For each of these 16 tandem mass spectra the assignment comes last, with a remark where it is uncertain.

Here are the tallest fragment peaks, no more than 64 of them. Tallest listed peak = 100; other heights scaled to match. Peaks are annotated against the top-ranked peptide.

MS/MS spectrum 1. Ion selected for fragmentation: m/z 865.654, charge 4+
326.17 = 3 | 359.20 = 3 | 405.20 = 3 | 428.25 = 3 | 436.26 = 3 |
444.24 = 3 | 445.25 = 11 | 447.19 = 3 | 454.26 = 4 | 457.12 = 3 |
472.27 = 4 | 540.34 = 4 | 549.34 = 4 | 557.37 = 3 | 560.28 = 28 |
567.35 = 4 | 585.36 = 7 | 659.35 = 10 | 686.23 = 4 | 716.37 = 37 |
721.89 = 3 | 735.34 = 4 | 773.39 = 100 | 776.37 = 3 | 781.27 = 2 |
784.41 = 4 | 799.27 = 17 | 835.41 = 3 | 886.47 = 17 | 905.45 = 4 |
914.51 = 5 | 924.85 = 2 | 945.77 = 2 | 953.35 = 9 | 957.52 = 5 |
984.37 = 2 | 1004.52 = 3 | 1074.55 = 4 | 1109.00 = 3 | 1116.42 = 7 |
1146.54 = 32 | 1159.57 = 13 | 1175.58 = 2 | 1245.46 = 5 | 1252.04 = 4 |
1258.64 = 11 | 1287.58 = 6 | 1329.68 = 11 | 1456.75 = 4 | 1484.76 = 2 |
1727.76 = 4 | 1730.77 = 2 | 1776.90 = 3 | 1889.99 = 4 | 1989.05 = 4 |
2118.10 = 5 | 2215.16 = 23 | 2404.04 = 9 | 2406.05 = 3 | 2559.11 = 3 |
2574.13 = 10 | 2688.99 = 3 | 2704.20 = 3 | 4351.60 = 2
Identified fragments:
445.25: y4+
560.28: y5+
659.35: y6+
716.37: y7+
773.39: y8+
886.47: y9+
957.52: y10+
1329.68: y14+
1889.99: y20+
1989.05: y21+
2118.10: y22+
2215.16: y23+
457.12: b3+
799.27: b6+
953.35: b8+
1116.42: b9+
1245.46: b10+
2404.04: b22+
1252.04: b23++
2574.13: b24+
1287.58: b24++
781.27: b6-H2O+
326.17: PEV internal
447.19: PGYE internal
Proposed sequence: C[Cysteinyl]FSIDNPGYEPEVVAVHPGGDTVAIGGVDGNVR - 85%
Chemical formula: C148H227N41O51S2
Calculated mass: 3458.5871 Da
Cleavages seen: 17 of 32
Order not fixed by the main ion series: C1-S3, I4-N6, P7-G8, V14-G19, G20-T22, G30-R33

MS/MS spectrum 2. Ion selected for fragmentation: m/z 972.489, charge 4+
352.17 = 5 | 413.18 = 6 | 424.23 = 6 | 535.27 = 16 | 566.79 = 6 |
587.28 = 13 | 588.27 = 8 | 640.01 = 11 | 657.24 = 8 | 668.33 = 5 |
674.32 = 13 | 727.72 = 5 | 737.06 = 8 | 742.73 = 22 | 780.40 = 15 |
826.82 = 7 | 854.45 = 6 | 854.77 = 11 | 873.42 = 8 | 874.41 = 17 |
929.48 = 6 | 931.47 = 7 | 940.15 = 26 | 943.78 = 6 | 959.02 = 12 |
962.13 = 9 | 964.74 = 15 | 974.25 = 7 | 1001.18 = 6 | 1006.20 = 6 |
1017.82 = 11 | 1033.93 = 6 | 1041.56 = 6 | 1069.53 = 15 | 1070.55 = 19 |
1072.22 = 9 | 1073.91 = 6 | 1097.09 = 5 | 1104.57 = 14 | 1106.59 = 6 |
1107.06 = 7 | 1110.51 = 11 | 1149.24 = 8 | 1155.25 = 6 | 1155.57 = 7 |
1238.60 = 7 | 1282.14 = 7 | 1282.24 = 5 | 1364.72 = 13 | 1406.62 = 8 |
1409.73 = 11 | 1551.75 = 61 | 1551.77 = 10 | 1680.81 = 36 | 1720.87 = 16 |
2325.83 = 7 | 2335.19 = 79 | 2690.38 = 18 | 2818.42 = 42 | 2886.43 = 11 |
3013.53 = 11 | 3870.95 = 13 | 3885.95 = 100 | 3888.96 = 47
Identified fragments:
424.23: y4+
587.28: y5+
674.32: y6+
873.42: y8+
1069.53: y10+
535.27: y10++
1551.75: y14+
1364.72: b11+
1720.87: b15+
959.02: b17++
1104.57: b19++
854.77: b22+++
2690.38: b23+
2818.42: b24+
1409.73: b24++
940.15: b24+++
1155.25: b30+++
Proposed sequence: RPLEQQQPHHIPTSAPVYQQPQ[Deamidated]QQPVAQSYGGYK - 35%; alternatively RPLEQQQPHHIPTSAPVYQQPQQ[Deamidated]QPVAQSYGGYK - 30%; alternatively RPLEQQQPHHIPTSAPVYQQPQQQ[Deamidated]PVAQSYGGYK - 20%

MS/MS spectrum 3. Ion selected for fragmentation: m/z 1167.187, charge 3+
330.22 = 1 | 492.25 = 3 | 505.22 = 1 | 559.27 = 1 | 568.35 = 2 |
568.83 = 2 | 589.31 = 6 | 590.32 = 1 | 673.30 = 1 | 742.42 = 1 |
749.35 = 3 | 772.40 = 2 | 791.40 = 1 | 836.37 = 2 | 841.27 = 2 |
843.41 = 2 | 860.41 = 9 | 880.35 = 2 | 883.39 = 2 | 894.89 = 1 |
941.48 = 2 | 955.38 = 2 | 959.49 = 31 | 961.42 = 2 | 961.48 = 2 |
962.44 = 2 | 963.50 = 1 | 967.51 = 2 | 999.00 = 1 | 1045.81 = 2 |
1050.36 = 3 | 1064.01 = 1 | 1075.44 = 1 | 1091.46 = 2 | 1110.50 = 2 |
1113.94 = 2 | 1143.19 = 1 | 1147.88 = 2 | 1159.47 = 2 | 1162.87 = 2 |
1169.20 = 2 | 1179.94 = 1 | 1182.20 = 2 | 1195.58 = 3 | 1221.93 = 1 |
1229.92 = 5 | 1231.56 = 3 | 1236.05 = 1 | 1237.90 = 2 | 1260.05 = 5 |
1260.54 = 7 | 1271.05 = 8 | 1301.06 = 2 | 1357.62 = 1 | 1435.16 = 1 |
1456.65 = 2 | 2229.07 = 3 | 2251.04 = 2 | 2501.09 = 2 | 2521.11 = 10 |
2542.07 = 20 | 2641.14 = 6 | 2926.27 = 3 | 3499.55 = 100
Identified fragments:
492.25: y4+
589.31: y5+
749.35: y6+
836.37: y7+
1271.05: y22++
860.41: b9+
959.49: b10+
941.48: b10-H2O+
2229.07: b22-H2O+
3499.55: parent+
Proposed sequence: VSGISMDVAVPEETGQDPALEVEQC[Carbamidomethyl]SC[Carbamidomethyl]PPGYR with a sodium ion in place of a proton (+21.982 Da); the site is not settled - 40%

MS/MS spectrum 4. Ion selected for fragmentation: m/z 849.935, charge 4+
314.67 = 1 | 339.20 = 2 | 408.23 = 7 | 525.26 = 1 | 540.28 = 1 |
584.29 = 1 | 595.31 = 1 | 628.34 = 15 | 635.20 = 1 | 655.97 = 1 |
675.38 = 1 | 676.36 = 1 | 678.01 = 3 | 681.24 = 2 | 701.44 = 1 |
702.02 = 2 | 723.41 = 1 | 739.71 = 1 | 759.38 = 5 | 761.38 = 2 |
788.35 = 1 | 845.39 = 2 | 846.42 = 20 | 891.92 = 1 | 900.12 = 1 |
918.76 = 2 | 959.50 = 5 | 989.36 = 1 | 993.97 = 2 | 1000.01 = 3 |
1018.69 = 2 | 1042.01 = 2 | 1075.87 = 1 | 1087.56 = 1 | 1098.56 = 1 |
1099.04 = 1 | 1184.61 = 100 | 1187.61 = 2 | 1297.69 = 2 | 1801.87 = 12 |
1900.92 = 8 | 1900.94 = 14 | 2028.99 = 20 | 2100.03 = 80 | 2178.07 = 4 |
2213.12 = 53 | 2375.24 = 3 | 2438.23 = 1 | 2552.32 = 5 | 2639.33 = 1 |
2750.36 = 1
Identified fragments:
628.34: y5+
314.67: y5++
759.38: y6+
846.42: y7+
959.50: y8+
1087.56: y9+
1184.61: y10+
1297.69: y11+
681.24: b6+
788.35: b15++
1801.87: b17+
1900.92: b18+
2028.99: b19+
2100.03: b20+
2213.12: b21+
2438.23: b23+
584.29: y10-NH3++
676.36: y12-NH3++
1042.01: b20-NH3++
1098.56: b21-NH3++
339.20: LPQ internal
Proposed sequence: C[Cysteinyl]TATNAAGTTQSHVLLLVQALPQISMPQEVR - 35%

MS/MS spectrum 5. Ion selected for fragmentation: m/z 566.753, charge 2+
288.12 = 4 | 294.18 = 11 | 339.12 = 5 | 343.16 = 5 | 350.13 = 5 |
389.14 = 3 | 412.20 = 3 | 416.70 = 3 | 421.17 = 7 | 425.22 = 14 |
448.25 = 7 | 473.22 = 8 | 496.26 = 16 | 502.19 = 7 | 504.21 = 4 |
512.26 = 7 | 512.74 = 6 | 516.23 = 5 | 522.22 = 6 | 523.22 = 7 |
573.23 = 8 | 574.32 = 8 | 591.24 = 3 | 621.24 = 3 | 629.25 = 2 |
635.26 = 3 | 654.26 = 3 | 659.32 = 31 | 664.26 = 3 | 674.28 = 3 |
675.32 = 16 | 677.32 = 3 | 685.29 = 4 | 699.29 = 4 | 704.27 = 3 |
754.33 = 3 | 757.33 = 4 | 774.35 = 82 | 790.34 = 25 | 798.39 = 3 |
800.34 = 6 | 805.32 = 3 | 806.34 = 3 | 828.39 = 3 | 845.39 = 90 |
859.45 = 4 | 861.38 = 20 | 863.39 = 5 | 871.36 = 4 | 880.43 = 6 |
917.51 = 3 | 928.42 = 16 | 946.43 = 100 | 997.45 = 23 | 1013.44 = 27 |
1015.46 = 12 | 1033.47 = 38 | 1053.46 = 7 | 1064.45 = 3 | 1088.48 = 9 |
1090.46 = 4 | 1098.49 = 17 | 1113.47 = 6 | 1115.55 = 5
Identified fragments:
294.18: y2+
512.26: y4+
675.32: y5+
790.34: y6+
861.38: y7+
516.23: y9++
343.16: b4+
621.24: b6+
448.25: y4-CH4SO+
1013.44: y9-H2O+
674.28: b7-H2O+
Proposed sequence: TST[Dehydrated]ADYAM[Oxidation]FK - 65%; alternatively TS[Dehydrated]TADYAM[Oxidation]FK - 20%

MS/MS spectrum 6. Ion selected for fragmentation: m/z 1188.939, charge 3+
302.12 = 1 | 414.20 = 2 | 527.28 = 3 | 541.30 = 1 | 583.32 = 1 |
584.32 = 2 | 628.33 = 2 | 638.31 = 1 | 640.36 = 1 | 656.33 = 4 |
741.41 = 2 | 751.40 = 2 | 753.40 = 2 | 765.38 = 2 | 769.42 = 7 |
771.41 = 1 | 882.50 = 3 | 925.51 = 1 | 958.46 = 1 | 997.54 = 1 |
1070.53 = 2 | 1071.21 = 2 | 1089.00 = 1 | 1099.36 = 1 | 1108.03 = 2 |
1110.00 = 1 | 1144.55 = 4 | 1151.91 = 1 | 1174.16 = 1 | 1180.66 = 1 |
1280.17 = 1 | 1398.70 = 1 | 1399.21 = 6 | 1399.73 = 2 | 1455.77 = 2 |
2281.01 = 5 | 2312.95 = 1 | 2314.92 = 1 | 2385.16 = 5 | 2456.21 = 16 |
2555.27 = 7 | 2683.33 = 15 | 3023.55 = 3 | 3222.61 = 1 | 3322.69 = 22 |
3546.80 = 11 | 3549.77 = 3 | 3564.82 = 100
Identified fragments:
583.32: y5+
1108.03: y18++
2385.16: y20+
2456.21: y21+
2555.27: y22+
2683.33: y23+
1398.70: y24++
3322.69: y29+
541.30: b5+
656.33: b6+
769.42: b7+
882.50: b8+
1180.66: b11+
638.31: b6-H2O+
751.40: b7-H2O+
741.41: a7+
3564.82: parent+
414.20: IGQD internal
Proposed sequence: LEIGQDLIQVAVAQYADTVRPEFYFN[Deamidated]THPTK - 60%; alternatively LEIGQDLIQVAVAQ[Deamidated]YADTVRPEFYFNTHPTK - 20%

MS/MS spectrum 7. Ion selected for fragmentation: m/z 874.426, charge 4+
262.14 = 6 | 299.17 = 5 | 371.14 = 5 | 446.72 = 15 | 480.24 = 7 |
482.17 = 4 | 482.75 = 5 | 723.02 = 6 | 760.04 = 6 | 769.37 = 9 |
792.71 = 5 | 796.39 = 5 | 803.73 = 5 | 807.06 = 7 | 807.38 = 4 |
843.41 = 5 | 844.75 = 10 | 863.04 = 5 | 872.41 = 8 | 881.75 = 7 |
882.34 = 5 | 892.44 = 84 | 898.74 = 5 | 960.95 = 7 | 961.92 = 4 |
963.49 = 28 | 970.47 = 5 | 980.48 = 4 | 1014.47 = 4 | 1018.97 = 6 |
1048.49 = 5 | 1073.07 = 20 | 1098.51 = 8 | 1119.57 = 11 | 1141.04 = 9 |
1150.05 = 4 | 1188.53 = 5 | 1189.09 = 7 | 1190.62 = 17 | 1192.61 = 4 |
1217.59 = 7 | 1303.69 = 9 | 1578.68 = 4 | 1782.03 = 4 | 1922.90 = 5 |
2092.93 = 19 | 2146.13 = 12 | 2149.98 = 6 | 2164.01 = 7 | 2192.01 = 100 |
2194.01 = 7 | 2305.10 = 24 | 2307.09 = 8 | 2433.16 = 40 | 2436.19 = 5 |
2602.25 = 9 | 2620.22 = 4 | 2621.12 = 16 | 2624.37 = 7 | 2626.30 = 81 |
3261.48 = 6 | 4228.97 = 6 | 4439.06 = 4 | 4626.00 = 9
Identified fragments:
262.14: y2+
480.24: y4+
892.44: y8+
446.72: y8++
963.49: y9+
1119.57: y11+
1190.62: y12+
1303.69: y13+
960.95: b18++
2092.93: b20+
2192.01: b21+
2305.10: b22+
792.71: b23+++
2433.16: b24+
844.75: b25+++
2164.01: a21+
Proposed sequence: LESLSAESHRPPGNC[Carbamidomethyl]GEVN[Deamidated]GVIAGVAPSVEAFDK - 85%
Chemical formula: C149H236N42O53S
Calculated mass: 3493.6784 Da
Cleavages seen: 10 of 33
Order not fixed by the main ion series: L1-V18, N19-G20, P27-E30, A31-F32, D33-K34

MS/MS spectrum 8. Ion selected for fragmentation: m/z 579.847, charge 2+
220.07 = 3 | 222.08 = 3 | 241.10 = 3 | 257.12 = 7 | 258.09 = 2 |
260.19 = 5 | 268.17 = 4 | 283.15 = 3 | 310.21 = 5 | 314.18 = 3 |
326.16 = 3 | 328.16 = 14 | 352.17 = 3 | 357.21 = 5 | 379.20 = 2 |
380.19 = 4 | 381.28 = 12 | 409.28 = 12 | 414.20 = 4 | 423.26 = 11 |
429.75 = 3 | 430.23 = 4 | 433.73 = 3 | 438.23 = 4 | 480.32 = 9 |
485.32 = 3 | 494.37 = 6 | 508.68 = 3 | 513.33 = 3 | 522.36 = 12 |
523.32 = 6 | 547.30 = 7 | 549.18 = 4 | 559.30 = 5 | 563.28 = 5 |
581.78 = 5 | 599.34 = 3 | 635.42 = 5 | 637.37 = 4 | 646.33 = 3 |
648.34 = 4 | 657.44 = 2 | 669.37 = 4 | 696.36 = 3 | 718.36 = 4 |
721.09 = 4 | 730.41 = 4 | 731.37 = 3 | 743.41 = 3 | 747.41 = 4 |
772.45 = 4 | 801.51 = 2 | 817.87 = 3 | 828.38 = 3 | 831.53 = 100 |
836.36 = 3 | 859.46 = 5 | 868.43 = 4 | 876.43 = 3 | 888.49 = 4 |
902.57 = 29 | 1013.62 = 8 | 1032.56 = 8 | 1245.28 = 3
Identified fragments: none made
Proposed sequence: unknown

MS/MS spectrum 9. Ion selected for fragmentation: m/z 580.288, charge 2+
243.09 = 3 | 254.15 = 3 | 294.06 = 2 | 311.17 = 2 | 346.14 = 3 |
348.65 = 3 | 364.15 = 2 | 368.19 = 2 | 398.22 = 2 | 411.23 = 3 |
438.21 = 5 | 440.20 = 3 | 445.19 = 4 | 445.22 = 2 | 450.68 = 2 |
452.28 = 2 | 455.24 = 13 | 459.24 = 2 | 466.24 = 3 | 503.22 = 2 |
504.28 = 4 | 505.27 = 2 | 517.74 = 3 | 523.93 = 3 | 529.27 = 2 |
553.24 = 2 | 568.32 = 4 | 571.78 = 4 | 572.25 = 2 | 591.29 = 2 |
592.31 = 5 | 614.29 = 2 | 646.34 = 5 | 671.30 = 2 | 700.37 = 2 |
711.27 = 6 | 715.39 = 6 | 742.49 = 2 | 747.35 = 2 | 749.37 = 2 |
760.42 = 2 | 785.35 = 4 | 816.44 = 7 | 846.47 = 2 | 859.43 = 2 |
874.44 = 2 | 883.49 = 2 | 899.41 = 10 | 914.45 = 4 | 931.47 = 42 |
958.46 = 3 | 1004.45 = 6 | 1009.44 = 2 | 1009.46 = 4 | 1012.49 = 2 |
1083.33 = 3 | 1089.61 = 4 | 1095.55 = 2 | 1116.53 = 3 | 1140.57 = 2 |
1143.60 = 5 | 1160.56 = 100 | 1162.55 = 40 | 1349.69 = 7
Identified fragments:
455.24: y4+
568.32: y5+
715.39: y6+
816.44: y7+
931.47: y8+
466.24: y8++
445.19: b4+
899.41: b8+
438.21: y4-NH3+
914.45: y8-NH3+
571.78: parent-NH3++
346.14: N[Deamidated]TF-H2O internal
364.15: N[Deamidated]TF internal
398.22: FIH internal
Proposed sequence: DIN[Deamidated]TFIHGNK - 90%
Chemical formula: C51H78N14O17
Calculated mass: 1158.5669 Da
Cleavages seen: 6 of 9
Order not fixed by the main ion series: D1-I2, H7-G8, N9-K10

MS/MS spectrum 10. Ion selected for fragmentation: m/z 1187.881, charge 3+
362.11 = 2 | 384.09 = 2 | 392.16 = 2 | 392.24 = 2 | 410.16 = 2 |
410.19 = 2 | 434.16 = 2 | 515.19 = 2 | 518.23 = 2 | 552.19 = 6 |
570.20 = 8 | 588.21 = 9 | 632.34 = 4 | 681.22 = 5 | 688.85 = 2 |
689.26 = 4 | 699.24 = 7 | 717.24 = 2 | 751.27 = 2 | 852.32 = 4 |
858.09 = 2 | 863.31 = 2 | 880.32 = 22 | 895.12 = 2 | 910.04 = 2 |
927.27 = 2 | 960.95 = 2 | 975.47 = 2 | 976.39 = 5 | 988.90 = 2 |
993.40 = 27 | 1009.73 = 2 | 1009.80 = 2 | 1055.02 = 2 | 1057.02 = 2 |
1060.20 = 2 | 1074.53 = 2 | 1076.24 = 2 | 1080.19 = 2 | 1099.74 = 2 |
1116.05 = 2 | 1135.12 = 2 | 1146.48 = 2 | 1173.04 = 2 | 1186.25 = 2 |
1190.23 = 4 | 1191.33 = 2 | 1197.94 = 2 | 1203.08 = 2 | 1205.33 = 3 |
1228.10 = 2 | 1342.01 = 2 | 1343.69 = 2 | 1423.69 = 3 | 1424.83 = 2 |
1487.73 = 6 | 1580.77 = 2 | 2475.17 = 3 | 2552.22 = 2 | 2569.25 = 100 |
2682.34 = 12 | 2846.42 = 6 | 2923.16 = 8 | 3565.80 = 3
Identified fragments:
632.34: y6+
1055.02: y20++
2569.25: y24+
2682.34: y25+
1487.73: y27++
1580.77: y29++
588.21: b6+
717.24: b7+
880.32: b8+
993.40: b9+
1228.10: y23-NH3++
2552.22: y24-NH3+
384.09: b4-H2O+
570.20: b6-H2O+
699.24: b7-H2O+
689.26: a7+
852.32: a8+
518.23: PYEAG internal
Proposed sequence: D[Dehydrated]GSC[Carbamidomethyl]SVEYIPYEAGTYSLNVTYGGHQVPGSPFK - 30%; alternatively DGS[Dehydrated]C[Carbamidomethyl]SVEYIPYEAGTYSLNVTYGGHQVPGSPFK - 5%

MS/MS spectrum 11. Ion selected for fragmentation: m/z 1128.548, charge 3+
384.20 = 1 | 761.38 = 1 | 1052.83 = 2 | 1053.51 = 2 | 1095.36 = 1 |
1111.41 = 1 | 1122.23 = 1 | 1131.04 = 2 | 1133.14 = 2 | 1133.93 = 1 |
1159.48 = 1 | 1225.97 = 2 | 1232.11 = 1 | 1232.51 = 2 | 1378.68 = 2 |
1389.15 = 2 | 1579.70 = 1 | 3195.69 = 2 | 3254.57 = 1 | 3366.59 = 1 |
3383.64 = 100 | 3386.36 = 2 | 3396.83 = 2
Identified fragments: none made
Proposed sequence: not identified

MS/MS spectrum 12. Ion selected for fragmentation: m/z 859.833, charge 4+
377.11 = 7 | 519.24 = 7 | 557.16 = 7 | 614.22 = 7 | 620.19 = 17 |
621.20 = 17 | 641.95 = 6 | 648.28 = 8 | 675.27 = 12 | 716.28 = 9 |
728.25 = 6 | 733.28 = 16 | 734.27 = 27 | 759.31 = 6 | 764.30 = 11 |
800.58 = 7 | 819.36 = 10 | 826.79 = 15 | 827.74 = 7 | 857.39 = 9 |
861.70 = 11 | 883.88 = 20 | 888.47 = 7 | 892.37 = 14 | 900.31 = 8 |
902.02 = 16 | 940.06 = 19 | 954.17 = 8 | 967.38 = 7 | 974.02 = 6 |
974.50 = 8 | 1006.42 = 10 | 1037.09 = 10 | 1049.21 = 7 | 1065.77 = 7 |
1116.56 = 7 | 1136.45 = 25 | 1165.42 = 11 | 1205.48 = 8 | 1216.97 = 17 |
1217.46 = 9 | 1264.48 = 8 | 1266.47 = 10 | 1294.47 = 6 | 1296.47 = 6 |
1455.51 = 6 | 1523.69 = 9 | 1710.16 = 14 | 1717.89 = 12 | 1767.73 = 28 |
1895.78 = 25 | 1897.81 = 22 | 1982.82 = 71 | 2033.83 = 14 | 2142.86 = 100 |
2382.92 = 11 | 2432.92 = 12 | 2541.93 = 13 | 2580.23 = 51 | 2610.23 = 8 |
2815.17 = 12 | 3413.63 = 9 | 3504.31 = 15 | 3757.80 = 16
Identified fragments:
519.24: y4+
648.28: y5+
819.36: y13++
883.88: y14++
1895.78: y15+
1982.82: y16+
2142.86: y17+
1136.45: y18++
902.02: y22+++
620.19: b5+
733.28: b6+
1165.42: b10+
1294.47: b11+
2541.93: y20-H2O+
1264.48: b21-H2O++
1266.47: a11+
377.11: EC[Carbamidomethyl]S internal
Proposed sequence: C[Cysteinyl]GPGWLGSQC[Carbamidomethyl]EC[Carbamidomethyl]SEEDYRPSQQDEC[Carbamidomethyl]SPR - 35%

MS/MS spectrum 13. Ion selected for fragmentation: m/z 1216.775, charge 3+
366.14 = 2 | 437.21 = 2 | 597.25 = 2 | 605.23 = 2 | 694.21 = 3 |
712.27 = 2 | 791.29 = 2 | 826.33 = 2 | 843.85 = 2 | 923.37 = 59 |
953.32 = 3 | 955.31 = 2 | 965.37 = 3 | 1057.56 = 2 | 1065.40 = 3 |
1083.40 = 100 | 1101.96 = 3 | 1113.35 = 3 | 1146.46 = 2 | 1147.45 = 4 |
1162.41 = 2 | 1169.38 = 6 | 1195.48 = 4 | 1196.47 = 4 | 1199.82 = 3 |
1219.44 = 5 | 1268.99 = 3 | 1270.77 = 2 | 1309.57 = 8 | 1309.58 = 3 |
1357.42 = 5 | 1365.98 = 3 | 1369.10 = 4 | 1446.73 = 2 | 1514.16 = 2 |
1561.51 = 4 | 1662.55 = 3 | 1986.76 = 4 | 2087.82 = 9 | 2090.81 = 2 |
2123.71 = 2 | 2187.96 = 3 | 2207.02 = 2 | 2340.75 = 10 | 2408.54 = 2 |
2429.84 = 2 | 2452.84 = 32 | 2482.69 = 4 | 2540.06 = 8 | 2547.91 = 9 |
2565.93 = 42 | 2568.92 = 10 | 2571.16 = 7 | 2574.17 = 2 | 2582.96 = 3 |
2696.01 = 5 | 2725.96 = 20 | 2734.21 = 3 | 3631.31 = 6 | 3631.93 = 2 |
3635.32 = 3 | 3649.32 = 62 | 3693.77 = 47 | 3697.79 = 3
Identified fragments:
437.21: y3+
597.25: y4+
712.27: y5+
826.33: y6+
923.37: y7+
1083.40: y8+
1196.47: y9+
1309.57: y10+
965.37: y15++
1986.76: y16+
2087.82: y17+
1146.46: y19++
2696.01: y22+
694.21: b5+
953.32: b7+
1113.35: b8+
1357.42: b10+
1561.51: b12+
1662.55: b13+
2123.71: b17+
2452.84: b20+
2565.93: b21+
2725.96: b22+
1065.40: y8-H2O+
2547.91: b21-H2O+
Proposed sequence: C[Cysteinyl]VENEC[Carbamidomethyl]VC[Carbamidomethyl]DEGFTGEDC[Carbamidomethyl]SELIC[Carbamidomethyl]PNDC[Carbamidomethyl]FDR - 85%
Chemical formula: C142H214N40O59S7
Calculated mass: 3647.3020 Da
Cleavages seen: 16 of 28
Order not fixed by the main ion series: C1-E5, C6-V7, D9-E10, G11-F12, E15-C17, S18-E19, F27-R29

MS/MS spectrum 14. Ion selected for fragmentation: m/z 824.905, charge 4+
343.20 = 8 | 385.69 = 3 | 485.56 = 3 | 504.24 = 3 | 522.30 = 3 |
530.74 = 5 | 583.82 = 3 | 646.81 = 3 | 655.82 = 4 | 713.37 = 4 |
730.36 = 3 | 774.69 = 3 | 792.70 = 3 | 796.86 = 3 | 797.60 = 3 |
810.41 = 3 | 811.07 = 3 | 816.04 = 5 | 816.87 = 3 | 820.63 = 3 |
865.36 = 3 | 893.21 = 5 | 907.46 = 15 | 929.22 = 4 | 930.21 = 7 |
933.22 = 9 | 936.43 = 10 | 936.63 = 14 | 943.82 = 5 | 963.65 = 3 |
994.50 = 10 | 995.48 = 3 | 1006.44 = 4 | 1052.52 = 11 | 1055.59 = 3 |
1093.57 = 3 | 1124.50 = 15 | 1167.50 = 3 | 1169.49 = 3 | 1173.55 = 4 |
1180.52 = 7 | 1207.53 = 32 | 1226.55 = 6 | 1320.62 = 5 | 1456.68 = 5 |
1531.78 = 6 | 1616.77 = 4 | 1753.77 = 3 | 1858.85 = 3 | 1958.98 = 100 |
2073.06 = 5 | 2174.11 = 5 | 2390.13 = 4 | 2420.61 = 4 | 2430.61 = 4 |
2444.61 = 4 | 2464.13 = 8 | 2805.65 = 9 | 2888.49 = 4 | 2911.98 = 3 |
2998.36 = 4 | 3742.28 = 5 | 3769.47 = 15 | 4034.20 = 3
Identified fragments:
343.20: y3+
810.41: y8+
907.46: y9+
994.50: y10+
1093.57: y11+
1531.78: y15+
1958.98: y19+
1124.50: b11+
2390.13: b23+
1207.53: b12-H2O+
1320.62: b13-H2O+
1616.77: b16-H2O+
Proposed sequence: FPVPHN[Deamidated]GSSEATLPAQMSTLHVSPPPSADPAR - 90%
Chemical formula: C144H222N40O47S
Calculated mass: 3295.5932 Da
Cleavages seen: 8 of 31
Order not fixed by the main ion series: F1-A11, T12-L13, P14-M17, S18-H21, P25-D29, P30-R32

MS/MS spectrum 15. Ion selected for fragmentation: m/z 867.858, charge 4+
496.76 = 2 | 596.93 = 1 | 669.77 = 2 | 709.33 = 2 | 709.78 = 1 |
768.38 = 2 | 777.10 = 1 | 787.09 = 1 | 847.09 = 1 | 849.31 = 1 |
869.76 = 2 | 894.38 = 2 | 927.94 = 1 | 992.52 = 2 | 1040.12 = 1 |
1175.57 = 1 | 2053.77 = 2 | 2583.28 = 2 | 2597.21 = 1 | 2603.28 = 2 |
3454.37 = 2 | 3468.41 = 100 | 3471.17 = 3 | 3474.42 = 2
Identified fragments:
894.38: y15++
849.31: b6+
2053.77: b17+
3468.41: parent+
Proposed sequence: C[Cysteinyl]EVNHFGFGPEGC[Carbamidomethyl]KPC[Carbamidomethyl]DC[Carbamidomethyl]HPEGSLSLQC[Carbamidomethyl]K - 35%

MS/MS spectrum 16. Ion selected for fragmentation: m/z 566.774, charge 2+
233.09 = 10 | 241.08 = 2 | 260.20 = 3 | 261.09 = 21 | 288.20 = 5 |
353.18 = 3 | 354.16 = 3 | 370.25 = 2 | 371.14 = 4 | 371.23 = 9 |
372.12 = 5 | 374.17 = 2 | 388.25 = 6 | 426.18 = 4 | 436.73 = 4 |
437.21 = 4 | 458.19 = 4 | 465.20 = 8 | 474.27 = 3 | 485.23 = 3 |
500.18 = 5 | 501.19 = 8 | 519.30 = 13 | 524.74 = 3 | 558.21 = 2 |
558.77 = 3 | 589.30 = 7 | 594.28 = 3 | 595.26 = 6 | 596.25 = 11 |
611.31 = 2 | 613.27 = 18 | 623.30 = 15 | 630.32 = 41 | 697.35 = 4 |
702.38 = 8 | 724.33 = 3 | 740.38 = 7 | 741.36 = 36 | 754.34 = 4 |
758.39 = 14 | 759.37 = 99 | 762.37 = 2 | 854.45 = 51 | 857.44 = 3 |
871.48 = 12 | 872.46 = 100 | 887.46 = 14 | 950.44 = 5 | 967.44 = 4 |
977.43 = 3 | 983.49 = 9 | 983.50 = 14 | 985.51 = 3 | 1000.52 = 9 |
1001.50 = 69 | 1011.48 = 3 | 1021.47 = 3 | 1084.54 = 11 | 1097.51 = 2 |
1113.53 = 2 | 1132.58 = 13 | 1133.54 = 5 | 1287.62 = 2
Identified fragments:
260.20: y2+
388.25: y3+
519.30: y4+
759.37: y6+
872.46: y7+
436.73: y7++
1001.50: y8+
261.09: b2+
374.17: b3+
370.25: y3-H2O+
371.23: y3-NH3+
630.32: y5-H2O+
741.36: y6-H2O+
854.45: y7-H2O+
983.49: y8-H2O+
596.25: b5-H2O+
233.09: a2+
241.08: Q[Ammonia-loss]E internal
372.12: Q[Ammonia-loss]EM internal
500.18: Q[Ammonia-loss]EMQ internal
Proposed sequence: MELQ[Ammonia-loss]EMQLK - 35%; alternatively MEIQ[Ammonia-loss]EMQLK - 35%

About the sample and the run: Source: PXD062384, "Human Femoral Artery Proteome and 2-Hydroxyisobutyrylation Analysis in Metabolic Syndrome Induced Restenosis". The sample was prepared from Homo sapiens. Tissue ground in liquid nitrogen, lysed in Triton X-100 buffer with protease inhibitors, acetone precipitated, trypsin digested, reduced and alkylated, desalted on Strata X SPE; Khib peptide enrichment for the modification analysis; timsTOF Pro LC-MS/MS. For digestion, trypsin was used. The spectra were recorded on timsTOF Pro. Fragment m/z values are singly charged equivalents where a charge could be assigned, and as recorded otherwise.